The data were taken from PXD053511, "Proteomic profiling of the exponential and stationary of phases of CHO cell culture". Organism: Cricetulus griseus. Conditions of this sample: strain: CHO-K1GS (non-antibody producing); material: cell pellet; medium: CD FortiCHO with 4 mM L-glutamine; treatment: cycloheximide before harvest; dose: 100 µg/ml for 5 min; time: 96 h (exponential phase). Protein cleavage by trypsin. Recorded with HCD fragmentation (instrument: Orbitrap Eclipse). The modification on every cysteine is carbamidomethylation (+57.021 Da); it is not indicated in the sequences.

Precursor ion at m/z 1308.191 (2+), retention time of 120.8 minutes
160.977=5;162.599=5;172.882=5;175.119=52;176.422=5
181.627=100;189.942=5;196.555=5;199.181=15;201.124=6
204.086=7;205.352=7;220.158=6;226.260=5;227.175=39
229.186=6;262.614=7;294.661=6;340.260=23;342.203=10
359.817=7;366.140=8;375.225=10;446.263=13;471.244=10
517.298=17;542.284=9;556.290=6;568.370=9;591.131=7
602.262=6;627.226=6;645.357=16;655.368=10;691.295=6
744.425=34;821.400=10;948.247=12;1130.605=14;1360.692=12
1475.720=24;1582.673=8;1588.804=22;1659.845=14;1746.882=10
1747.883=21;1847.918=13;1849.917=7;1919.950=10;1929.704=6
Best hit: ILLLDEATSALDTESEAVVQAALDK
Certainty: 99%
PTMs: none
Backbone bonds with an ion: 15 of 24
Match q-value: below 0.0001
Ions assigned: 199.181 a2, 227.175 b2, 340.260 b3, 342.203 LLD internal, 375.225 y3, 446.263 y4, 471.244 LLDE internal, 517.298 y5, 568.370 b5, 645.357 y6, 744.425 y7, 1130.605 y11, 1360.692 y13, 1475.720 y14, 1588.804 y15, 1659.845 y16, 1746.882 y17, 1747.883 y17 iso1, 1847.918 y18